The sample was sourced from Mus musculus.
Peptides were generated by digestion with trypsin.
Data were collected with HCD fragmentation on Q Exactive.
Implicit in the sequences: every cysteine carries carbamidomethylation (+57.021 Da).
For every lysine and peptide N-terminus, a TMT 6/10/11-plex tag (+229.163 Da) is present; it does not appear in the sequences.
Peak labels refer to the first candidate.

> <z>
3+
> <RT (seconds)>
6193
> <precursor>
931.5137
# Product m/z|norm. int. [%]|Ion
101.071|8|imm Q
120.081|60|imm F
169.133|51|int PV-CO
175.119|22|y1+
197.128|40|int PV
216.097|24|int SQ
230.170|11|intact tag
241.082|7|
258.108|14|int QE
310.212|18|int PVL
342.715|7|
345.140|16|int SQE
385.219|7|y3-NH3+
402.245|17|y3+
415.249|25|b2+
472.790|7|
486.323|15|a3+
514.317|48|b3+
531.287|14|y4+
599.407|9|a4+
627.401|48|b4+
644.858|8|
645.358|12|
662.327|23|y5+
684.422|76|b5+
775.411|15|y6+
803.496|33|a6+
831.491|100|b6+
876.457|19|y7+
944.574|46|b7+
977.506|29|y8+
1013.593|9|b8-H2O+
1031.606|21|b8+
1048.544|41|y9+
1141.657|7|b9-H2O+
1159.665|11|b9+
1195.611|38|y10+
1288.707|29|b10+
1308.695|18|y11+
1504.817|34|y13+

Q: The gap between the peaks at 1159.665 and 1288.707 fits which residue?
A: Subtraction gives 129.042, which matches the residue mass of glutamate (E) (129.043).

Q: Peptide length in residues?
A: Number of residues: 23.

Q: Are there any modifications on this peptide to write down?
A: None.

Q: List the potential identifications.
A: GQVIGFISQEPVLFATTIMENIR
Confidence in the match: 0.99

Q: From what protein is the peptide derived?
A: Mitochondrial potassium channel ATP-binding subunit (Abcb8, Q9CXJ4), residues 530 to 552.